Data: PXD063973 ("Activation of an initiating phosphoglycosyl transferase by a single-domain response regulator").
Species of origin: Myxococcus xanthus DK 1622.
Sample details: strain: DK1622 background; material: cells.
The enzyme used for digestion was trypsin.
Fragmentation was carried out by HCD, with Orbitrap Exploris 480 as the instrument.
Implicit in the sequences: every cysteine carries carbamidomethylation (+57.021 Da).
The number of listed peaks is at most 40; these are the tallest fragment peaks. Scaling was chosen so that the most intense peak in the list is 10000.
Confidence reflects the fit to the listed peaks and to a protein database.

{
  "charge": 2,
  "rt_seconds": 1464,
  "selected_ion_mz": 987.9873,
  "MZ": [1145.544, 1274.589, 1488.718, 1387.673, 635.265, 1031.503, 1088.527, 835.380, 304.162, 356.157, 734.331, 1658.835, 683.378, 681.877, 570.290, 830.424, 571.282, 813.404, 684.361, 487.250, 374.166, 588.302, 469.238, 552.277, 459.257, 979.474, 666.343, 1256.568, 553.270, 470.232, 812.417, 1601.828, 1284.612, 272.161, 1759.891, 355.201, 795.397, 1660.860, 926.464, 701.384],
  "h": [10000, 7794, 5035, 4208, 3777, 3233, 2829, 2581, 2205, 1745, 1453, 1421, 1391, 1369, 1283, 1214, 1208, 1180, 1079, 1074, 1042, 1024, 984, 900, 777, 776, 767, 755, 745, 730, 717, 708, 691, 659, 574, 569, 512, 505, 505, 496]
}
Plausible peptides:
- NTTGLTLEGGPVTVSEDER | 0.99
Calculated mass: 1973.9542 Da
Precursor mass error: +3.0 ppm
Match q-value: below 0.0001
Source protein: DUF4139 domain-containing protein (MXAN_0657, Q1DEJ8)
Species: Myxococcus xanthus
Neutral mass: 1973.960 Da
Peak assignments:
mz,ion
304.162,y2
635.265,y5
734.331,y6
835.380,y7
1031.503,y9
1088.527,y10
1145.544,y11
1274.589,y12
1387.673,y13
1488.718,y14
1601.828,y15
1658.835,y16
1759.891,y17
374.166,b4
487.250,b5
588.302,b6
701.384,b7
830.424,b8
1256.568,y12-H2O
356.157,b4-H2O
469.238,b5-H2O
470.232,b5-NH3
570.290,b6-H2O
571.282,b6-NH3
683.378,b7-H2O
684.361,b7-NH3
812.417,b8-H2O
813.404,b8-NH3
926.464,b10-H2O
459.257,a5
979.474,precursor-NH3++
272.161,internal TGL
355.201,internal GPVT